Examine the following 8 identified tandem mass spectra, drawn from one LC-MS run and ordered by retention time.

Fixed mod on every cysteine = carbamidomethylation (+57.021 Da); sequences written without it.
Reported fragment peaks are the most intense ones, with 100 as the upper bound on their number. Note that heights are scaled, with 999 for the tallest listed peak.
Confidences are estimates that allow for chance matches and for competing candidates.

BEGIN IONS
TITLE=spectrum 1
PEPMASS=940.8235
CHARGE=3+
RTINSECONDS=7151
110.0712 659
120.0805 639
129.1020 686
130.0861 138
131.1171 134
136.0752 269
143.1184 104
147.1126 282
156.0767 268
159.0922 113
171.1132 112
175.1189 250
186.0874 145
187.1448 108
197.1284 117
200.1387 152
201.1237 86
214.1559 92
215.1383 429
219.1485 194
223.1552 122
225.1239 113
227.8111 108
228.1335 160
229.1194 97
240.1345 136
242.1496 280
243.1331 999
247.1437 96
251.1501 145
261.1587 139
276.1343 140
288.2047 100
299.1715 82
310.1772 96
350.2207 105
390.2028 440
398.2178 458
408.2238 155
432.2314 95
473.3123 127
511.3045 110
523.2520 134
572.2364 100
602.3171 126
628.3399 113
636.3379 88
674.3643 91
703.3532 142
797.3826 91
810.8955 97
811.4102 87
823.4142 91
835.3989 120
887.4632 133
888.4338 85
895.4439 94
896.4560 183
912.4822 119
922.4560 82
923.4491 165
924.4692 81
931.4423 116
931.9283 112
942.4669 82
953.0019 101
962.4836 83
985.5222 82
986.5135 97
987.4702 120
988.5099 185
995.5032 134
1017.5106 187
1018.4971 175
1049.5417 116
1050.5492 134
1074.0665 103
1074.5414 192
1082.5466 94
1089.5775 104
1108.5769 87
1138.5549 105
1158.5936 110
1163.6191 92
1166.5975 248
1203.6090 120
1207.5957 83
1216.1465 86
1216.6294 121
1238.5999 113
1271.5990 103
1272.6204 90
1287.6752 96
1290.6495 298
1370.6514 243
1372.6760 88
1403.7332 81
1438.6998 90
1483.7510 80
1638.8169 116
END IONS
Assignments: 110.0712 [Imm-H], 120.0805 [Imm-F], 129.1020 [y(1)-H2O], 130.0861 [y(1)-NH3], 147.1126 [y(1)], 215.1383 [a(2)], 225.1239 [b(2)-H2O], 243.1331 [b(2)], 299.1715 [GQI internal], 390.2028 [b(3)], 473.3123 [y(4)], 674.3643 [b(6)], 887.4632 [y(15)-H2O^2], 896.4560 [y(15)^2], 953.0019 [y(16)^2], 1017.5106 [y(17)^2], 1074.0665 [y(18)^2], 1166.5975 [y(20)^2], 1216.1465 [y(21)^2], 1287.6752 [y(11)], 1290.6495 [b(11)]
Best hit: IEFVGQIELFNDKSNTHEFVNLVK
Reliability: probable

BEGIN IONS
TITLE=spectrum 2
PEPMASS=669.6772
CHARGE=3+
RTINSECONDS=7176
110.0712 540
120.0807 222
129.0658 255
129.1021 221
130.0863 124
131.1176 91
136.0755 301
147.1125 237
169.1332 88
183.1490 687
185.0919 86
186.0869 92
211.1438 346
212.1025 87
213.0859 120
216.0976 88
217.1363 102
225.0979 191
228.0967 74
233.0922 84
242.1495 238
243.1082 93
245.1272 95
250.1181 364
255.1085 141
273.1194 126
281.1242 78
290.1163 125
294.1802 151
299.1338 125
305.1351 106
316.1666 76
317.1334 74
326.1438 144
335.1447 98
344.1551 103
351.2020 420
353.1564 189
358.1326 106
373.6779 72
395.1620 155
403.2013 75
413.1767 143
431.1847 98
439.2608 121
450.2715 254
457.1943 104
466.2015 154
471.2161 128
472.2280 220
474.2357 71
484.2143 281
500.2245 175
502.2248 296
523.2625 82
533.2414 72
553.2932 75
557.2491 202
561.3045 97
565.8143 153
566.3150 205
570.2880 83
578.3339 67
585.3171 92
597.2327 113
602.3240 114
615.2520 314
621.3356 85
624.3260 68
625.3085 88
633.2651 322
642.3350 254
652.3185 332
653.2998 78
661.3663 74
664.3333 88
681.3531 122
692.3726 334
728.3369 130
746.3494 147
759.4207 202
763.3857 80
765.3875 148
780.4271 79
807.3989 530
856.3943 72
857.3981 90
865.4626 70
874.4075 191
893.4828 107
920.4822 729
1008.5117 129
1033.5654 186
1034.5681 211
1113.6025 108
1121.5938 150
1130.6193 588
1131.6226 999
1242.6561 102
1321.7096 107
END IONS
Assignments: 136.0755 [Imm-Y], 250.1181 [a(2)], 561.3045 [y(10)^2], 602.3240 [y(6)], 661.3663 [y(12)^2], 759.4207 [y(14)^2], 765.3875 [y(7)], 865.4626 [y(16)^2], 893.4828 [y(8)], 1008.5117 [y(9)], 1121.5938 [y(10)], 1242.6561 [b(11)], 1321.7096 [y(12)]
Best hit: NYPDPVSIIDKYGADALR
Reliability: probable
Looks chimeric with: AGGSASAMLQPLLDNQVGFK, 3+, precursor 668.68. Ions: 129.0658 [b(2)], 147.1125 [y(1)], 186.0869 [b(3)], 273.1194 [b(4)], 294.1802 [y(2)], 344.1551 [b(5)], 351.2020 [y(3)], 450.2715 [y(4)], 502.2248 [b(7)], 578.3339 [y(5)], 633.2651 [b(8)], 692.3726 [y(6)], 746.3494 [b(9)], 807.3989 [y(7)], 874.4075 [b(10)], 920.4822 [y(8)], 1033.5654 [y(9)], 1130.6193 [y(10)]

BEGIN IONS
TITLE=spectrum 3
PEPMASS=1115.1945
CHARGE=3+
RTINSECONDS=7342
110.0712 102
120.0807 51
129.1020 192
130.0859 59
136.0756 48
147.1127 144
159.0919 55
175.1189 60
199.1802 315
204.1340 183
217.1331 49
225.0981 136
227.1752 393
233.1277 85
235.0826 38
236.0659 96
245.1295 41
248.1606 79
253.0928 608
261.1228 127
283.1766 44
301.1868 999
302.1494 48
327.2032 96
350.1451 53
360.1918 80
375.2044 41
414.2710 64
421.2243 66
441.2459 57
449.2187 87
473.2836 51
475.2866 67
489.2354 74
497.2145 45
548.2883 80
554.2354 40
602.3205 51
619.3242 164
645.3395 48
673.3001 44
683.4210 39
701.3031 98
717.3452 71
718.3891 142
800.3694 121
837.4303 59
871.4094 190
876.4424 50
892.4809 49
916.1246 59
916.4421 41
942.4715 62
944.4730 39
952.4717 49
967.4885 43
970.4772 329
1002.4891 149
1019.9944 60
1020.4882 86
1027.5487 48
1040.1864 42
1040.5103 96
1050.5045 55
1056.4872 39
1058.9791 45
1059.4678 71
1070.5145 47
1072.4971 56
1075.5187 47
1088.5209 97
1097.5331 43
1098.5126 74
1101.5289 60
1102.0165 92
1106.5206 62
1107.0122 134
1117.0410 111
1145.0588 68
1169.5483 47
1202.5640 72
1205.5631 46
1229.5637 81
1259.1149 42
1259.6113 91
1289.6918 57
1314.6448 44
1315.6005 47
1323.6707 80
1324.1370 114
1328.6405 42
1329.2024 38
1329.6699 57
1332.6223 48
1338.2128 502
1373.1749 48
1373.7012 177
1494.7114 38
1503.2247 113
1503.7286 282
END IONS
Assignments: 110.0712 [Imm-H], 120.0807 [Imm-F], 129.1020 [y(1)-H2O], 130.0859 [y(1)-NH3], 147.1127 [y(1)], 159.0919 [Imm-W], 204.1340 [y(2)], 225.0981 [a(2)], 235.0826 [b(2)-H2O], 253.0928 [b(2)], 283.1766 [y(3)-H2O], 301.1868 [y(3)], 302.1494 [PFG internal], 327.2032 [PTK internal], 350.1451 [b(3)], 375.2044 [GFVA internal], 414.2710 [y(4)], 441.2459 [PTKN internal], 449.2187 [PFGF internal], 497.2145 [b(4)], 548.2883 [PFGFV internal], 554.2354 [b(5)], 619.3242 [PFGFVA internal], 645.3395 [y(6)], 701.3031 [b(6)], 800.3694 [b(7)], 871.4094 [b(8)], 952.4717 [b(9)-H2O], 970.4772 [b(9)], 1056.4872 [y(9)-H2O]
Best hit: DHPFGFVAVPTKNPDGTMNLMNWECAIPGK
Reliability: confident

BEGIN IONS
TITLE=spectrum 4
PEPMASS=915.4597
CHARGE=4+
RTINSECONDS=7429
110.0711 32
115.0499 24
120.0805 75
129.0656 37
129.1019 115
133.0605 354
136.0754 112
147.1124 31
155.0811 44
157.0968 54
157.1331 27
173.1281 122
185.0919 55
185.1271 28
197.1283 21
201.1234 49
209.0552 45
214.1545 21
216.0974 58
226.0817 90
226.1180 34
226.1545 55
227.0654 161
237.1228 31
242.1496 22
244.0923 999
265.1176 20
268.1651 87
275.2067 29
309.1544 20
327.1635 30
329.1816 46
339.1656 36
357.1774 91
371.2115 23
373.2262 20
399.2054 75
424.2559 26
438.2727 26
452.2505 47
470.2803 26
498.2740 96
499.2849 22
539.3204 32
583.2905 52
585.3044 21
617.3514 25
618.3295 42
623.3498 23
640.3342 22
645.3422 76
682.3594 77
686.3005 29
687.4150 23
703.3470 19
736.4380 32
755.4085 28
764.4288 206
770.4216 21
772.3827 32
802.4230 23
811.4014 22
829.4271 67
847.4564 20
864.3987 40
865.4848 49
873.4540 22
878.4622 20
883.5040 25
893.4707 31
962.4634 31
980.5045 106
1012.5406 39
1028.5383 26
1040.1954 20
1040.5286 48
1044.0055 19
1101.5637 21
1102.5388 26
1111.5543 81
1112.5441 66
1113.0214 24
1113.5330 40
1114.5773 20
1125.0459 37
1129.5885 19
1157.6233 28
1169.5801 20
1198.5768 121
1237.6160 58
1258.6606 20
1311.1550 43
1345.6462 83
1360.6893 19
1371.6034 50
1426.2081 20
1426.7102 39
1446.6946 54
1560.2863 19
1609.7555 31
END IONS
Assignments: 120.0805 [Imm-F], 129.1019 [y(1)-H2O], 136.0754 [Imm-Y], 147.1124 [y(1)], 155.0811 [PG internal], 157.0968 [PS-CO internal], 157.1331 [AL-CO internal], 185.0919 [PS internal], 185.1271 [AL internal], 214.1545 [QI-CO internal], 216.0974 [a(2)], 226.0817 [b(2)-H2O], 226.1180 [PQ internal], 226.1545 [PK internal], 227.0654 [b(2)-NH3], 237.1228 [YT-CO internal], 242.1496 [QI internal], 244.0923 [b(2)], 265.1176 [YT internal], 268.1651 [PGL internal], 275.2067 [y(2)], 329.1816 [a(3)], 339.1656 [b(3)-H2O], 357.1774 [b(3)], 373.2262 [FPK internal], 399.2054 [PGLM internal], 438.2727 [y(3)], 452.2505 [PSPGL internal], 470.2803 [FPKP internal], 498.2740 [PGLMV internal], 539.3204 [y(4)], 583.2905 [PSPGLM internal], 618.3295 [PQTYK internal], 623.3498 [PKPQTA internal], 640.3342 [PQTALE internal], 645.3422 [PGLMVF internal], 764.4288 [y(6)], 893.4707 [y(7)], 980.5045 [y(8)], 1040.1954 [y(27)^3], 1040.5286 [y(27)^3 iso1], 1101.5637 [y(29)^3], 1111.5543 [y(9)], 1125.0459 [y(19)^2], 1198.5768 [y(10)], 1237.6160 [y(21)^2], 1311.1550 [y(22)^2], 1345.6462 [y(11)], 1360.6893 [y(23)^2], 1426.2081 [y(24)^2], 1426.7102 [y(24)^2 iso1], 1446.6946 [y(12)], 1609.7555 [y(13)]
Best hit: DQIPSPGLMVFPKPQTALEYTFSMSEPQTYKK
Reliability: confident

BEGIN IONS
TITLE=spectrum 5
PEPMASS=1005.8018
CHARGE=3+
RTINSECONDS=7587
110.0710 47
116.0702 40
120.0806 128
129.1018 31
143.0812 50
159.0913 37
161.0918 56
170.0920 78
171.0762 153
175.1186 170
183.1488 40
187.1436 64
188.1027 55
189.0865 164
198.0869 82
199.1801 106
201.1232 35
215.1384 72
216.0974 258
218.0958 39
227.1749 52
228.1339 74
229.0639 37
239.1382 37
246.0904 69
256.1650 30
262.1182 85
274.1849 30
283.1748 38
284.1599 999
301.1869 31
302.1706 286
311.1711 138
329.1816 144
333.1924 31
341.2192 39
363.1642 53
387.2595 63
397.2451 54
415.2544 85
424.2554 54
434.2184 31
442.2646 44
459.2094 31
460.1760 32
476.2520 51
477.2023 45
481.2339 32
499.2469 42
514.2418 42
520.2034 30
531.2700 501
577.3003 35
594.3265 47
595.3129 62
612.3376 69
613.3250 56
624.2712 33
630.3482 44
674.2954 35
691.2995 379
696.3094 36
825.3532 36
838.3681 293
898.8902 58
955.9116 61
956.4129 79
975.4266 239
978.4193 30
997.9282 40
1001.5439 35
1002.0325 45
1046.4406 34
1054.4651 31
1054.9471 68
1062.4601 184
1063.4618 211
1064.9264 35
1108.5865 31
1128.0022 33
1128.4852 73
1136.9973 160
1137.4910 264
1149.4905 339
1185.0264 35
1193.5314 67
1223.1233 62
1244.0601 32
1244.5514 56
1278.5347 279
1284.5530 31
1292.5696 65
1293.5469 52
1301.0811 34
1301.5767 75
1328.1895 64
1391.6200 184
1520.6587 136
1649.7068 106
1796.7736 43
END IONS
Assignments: 110.0710 [Imm-H], 120.0806 [Imm-F], 161.0918 [a(2)], 171.0762 [b(2)-H2O], 175.1186 [y(1)], 187.1436 [TL-CO internal], 188.1027 [NT-CO internal], 189.0865 [b(2)], 198.0869 [NT-H2O internal], 199.1801 [LI-CO internal], 215.1384 [TL internal], 216.0974 [NT internal], 227.1749 [LI internal], 228.1339 [IN internal], 262.1182 [FN internal], 274.1849 [y(2)], 284.1599 [b(3)-H2O], 302.1706 [b(3)], 311.1711 [INT-H2O internal], 329.1816 [INT internal], 341.2192 [LIN internal], 363.1642 [FNT internal], 387.2595 [a(4)], 397.2451 [b(4)-H2O], 415.2544 [b(4)], 434.2184 [y(3)], 442.2646 [TLIN internal], 459.2094 [ELES internal], 476.2520 [NTLF internal], 514.2418 [y(4)-NH3], 520.2034 [NFEE internal], 531.2700 [y(4)], 612.3376 [b(6)-H2O], 630.3482 [b(6)], 691.2995 [y(5)], 696.3094 [y(11)^2], 825.3532 [y(13)^2], 838.3681 [y(6)], 898.8902 [y(14)^2], 955.9116 [y(15)^2], 956.4129 [y(15)^2 iso1], 975.4266 [y(7)], 997.9282 [y(16)-NH3^2], 1054.9471 [y(17)-NH3^2], 1062.4601 [y(8)], 1063.4618 [y(17)^2], 1128.4852 [y(18)-NH3^2], 1136.9973 [y(18)^2], 1137.4910 [y(18)^2 iso1], 1149.4905 [y(9)], 1185.0264 [y(19)-NH3^2], 1193.5314 [y(19)^2], 1244.0601 [y(20)^2], 1244.5514 [y(20)^2 iso1], 1278.5347 [y(10)], 1292.5696 [y(21)-NH3^2], 1301.0811 [y(21)^2], 1301.5767 [y(21)^2 iso1], 1391.6200 [y(11)], 1520.6587 [y(12)], 1649.7068 [y(13)], 1796.7736 [y(14)]
Best hit: STLINTLFNTNFEELESSHFCPCVR
Reliability: confident

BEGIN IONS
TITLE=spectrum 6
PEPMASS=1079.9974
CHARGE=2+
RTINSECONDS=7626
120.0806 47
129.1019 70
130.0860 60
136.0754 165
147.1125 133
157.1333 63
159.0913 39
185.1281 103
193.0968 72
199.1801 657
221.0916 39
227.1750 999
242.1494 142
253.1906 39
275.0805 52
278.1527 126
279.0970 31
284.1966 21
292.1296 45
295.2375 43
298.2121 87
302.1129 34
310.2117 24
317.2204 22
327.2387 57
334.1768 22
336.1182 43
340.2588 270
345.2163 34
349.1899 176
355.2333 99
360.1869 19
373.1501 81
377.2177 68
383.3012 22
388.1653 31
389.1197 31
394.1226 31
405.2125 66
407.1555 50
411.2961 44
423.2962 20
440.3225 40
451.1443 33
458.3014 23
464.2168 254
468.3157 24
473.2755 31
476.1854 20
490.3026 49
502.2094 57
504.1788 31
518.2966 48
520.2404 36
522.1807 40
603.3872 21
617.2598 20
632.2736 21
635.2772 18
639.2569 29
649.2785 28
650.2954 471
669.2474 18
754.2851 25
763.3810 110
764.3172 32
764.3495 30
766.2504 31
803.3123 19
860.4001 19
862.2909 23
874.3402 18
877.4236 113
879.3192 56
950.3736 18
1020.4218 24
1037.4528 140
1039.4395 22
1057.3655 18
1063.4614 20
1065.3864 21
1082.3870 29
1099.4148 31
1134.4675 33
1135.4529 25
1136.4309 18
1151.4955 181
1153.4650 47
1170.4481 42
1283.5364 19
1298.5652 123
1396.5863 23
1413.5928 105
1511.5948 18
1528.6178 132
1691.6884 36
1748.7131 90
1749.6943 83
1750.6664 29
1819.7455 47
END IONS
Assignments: 120.0806 [Imm-F], 129.1019 [y(1)-H2O], 130.0860 [y(1)-NH3], 136.0754 [Imm-Y], 147.1125 [y(1)], 157.1333 [LA-CO internal], 159.0913 [Imm-W], 185.1281 [LA internal], 193.0968 [GY-CO internal], 199.1801 [a(2)], 221.0916 [GY internal], 227.1750 [b(2)], 242.1494 [LAG internal], 275.0805 [NC internal], 278.1527 [y(2)], 279.0970 [YD internal], 292.1296 [AGY internal], 298.2121 [LLA internal], 302.1129 [WD internal], 336.1182 [GYD internal], 340.2588 [b(3)], 349.1899 [y(3)], 355.2333 [LLAG internal], 373.1501 [WDA internal], 383.3012 [a(4)], 388.1653 [CNI internal], 394.1226 [YDD internal], 405.2125 [LAGY internal], 407.1555 [AGYD internal], 411.2961 [b(4)], 440.3225 [a(5)], 451.1443 [GYDD internal], 464.2168 [y(4)], 468.3157 [b(5)], 502.2094 [NCNI internal], 650.2954 [y(5)], 763.3810 [y(6)], 860.4001 [y(7)-NH3], 877.4236 [y(7)], 1020.4218 [y(8)-NH3], 1037.4528 [y(8)], 1134.4675 [y(9)-NH3], 1151.4955 [y(9)], 1298.5652 [y(10)], 1413.5928 [y(11)], 1511.5948 [y(12)-NH3], 1528.6178 [y(12)], 1691.6884 [y(13)], 1748.7131 [y(14)], 1819.7455 [y(15)]
Best hit: LLLAGYDDFNCNIWDAMK
Reliability: confident

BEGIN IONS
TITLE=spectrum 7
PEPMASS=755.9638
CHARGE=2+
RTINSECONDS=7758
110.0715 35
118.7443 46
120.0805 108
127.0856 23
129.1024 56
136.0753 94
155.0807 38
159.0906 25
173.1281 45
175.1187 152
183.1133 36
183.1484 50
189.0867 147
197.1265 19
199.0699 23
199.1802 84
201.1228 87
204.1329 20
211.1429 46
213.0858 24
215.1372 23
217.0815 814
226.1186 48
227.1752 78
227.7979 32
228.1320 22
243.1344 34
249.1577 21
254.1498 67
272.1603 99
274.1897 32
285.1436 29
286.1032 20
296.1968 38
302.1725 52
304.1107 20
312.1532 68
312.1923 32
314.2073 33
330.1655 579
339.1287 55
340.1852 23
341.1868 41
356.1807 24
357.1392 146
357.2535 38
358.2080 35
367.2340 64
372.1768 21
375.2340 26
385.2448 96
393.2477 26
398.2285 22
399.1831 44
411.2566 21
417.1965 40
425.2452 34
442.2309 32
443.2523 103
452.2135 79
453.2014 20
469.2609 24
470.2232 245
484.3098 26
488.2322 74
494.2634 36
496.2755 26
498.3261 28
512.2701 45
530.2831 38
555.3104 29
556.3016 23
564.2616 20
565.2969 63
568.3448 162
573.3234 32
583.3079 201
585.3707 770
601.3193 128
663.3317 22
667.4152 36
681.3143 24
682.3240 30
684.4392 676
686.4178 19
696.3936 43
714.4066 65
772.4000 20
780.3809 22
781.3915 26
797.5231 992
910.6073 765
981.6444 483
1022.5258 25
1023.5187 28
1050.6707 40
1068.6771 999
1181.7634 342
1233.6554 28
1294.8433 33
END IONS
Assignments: 173.1281 [LS-CO internal], 175.1187 [y(1)], 183.1133 [LS-H2O internal], 183.1484 [PL-CO internal], 189.0867 [a(2)], 197.1265 [VP internal], 199.0699 [b(2)-H2O], 199.1802 [IL-CO internal], 201.1228 [LS internal], 211.1429 [PL internal], 215.1372 [LT internal], 217.0815 [b(2)], 227.1752 [IL internal], 243.1344 [EI internal], 254.1498 [LSA-H2O internal], 272.1603 [LSA internal], 274.1897 [y(2)], 296.1968 [ILS-H2O internal], 302.1725 [a(3)], 312.1532 [b(3)-H2O], 312.1923 [PLT internal], 314.2073 [ILS internal], 330.1655 [b(3)], 358.2080 [y(3)-NH3], 375.2340 [y(3)], 385.2448 [ILSA internal], 411.2566 [VPLT internal], 443.2523 [b(4)], 512.2701 [b(5)-H2O], 530.2831 [b(5)], 568.3448 [y(5)-NH3], 573.3234 [a(6)], 583.3079 [b(6)-H2O], 585.3707 [y(5)], 601.3193 [b(6)], 667.4152 [y(6)-NH3], 684.4392 [y(6)], 696.3936 [b(7)-H2O], 714.4066 [b(7)], 797.5231 [y(7)], 910.6073 [y(8)], 981.6444 [y(9)], 1050.6707 [y(10)-H2O], 1068.6771 [y(10)], 1181.7634 [y(11)], 1294.8433 [y(12)]
Best hit: SEILSAILVPLTVR
Reliability: confident

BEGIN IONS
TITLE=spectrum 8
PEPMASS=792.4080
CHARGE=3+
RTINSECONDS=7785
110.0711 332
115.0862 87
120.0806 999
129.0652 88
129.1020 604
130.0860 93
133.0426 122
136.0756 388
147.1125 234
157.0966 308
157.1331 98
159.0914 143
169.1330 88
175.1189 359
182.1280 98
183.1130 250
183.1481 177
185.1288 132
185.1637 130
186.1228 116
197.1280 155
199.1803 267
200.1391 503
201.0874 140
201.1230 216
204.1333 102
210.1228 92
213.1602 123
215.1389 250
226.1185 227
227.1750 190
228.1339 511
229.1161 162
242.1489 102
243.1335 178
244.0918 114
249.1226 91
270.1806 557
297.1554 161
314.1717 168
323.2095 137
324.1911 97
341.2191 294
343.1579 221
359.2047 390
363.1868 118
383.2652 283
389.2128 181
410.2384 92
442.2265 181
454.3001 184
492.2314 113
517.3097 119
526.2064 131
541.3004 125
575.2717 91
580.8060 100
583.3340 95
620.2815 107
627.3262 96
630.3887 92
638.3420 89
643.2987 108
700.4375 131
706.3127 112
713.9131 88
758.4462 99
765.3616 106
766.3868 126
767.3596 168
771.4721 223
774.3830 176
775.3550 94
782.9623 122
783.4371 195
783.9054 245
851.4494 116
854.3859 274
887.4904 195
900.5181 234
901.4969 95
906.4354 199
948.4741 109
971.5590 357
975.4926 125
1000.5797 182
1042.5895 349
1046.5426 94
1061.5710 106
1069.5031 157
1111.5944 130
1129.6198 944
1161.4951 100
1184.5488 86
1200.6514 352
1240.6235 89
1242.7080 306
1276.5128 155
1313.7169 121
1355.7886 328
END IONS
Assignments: 136.0756 [Imm-Y], 175.1189 [y(1)], 200.1391 [a(2)], 210.1228 [b(2)-H2O], 228.1339 [b(2)], 343.1579 [b(3)], 359.2047 [y(3)], 442.2265 [b(4)], 541.3004 [b(5)], 575.2717 [y(5)], 638.3420 [b(6)], 706.3127 [y(6)], 775.3550 [y(7)-H2O], 906.4354 [y(8)], 1069.5031 [y(9)]
Best hit: VQDVVPQALLDQYLSMTDPSR
Reliability: probable
Looks chimeric with: QVLLSAAEAAEVILR, 2+, precursor 791.96. Ions: 341.2191 [b(3)], 454.3001 [b(4)], 700.4375 [y(6)], 771.4721 [y(7)], 900.5181 [y(8)], 1042.5895 [y(10)], 1129.6198 [y(11)], 1242.7080 [y(12)], 1355.7886 [y(13)]

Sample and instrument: Sample species: Mus musculus. The study asks how changes in global protein synthesis rates alter protein degradation and dilution rates in mammalian cells. It combines live-cell imaging and modelling with label-free proteomics of mouse fibroblasts (NIH/3T3) and mouse embryonic stem cells (CGR8) treated with cycloheximide or DMSO vehicle. Digestion of the proteins employed trypsin. Mass spectrometer: Orbitrap Exploris 480. Fragmentation method: HCD.